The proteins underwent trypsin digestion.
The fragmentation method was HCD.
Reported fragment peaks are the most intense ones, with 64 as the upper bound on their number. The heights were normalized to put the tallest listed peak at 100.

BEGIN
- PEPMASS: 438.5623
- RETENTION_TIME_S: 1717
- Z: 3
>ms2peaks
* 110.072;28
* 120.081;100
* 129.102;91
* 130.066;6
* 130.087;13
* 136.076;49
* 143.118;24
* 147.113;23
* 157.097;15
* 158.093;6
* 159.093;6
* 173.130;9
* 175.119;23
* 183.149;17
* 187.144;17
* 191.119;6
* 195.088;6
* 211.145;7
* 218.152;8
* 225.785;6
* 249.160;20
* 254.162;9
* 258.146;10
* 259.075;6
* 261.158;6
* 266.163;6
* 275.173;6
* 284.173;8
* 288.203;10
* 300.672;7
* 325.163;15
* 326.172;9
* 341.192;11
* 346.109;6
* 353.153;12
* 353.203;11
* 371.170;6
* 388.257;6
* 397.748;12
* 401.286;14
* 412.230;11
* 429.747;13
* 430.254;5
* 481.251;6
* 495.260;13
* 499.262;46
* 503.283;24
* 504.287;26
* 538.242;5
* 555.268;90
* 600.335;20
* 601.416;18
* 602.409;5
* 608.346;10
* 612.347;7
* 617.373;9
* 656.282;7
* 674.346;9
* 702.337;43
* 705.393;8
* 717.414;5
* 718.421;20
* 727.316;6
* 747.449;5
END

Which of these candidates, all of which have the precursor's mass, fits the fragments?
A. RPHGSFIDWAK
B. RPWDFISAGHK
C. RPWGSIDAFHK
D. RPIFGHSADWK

B, peptide RPWDFISAGHK. b and y ion matches: 3 for A, 9 for B, 3 for C and 2 for D.

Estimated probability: 99%
Fragment annotation: 110.072 immonium H, 120.081 immonium F, 129.102 y1-H2O, 130.087 y1-NH3, 147.113 y1, 159.093 immonium W, 254.162 b2, 266.163 y2-H2O, 284.173 y2, 341.192 y3, 412.230 y4, 481.251 y5-H2O, 499.262 y5, 538.242 b4-NH3, 555.268 b4, 612.347 y6, 674.346 a5, 702.337 b5